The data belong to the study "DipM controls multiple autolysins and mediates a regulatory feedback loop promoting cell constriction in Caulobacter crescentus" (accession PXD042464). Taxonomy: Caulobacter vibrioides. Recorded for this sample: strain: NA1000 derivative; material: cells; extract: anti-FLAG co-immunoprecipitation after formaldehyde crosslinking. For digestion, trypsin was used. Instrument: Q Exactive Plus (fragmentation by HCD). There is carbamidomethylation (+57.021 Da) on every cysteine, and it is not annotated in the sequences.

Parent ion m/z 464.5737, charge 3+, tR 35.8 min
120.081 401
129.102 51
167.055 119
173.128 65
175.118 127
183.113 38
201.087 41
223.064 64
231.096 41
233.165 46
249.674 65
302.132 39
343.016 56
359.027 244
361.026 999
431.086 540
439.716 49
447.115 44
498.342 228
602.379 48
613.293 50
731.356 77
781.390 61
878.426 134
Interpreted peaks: {"Imm-F": 120.081, "a2": 173.128, "y1": 175.118, "b2-H2O": 183.113, "internal-TEA": 302.132, "y8++": 439.716, "y7": 731.356, "y8": 878.426}
Sequences that fit: {"VTEALFGGASFHR": "fairly confident"}
Monoisotopic mass: 1390.6993 Da
Precursor error: -0.1 ppm
Bonds covered: 3 of 12
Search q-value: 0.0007
Organism: Caulobacter vibrioides
Observed mass: 1390.699 Da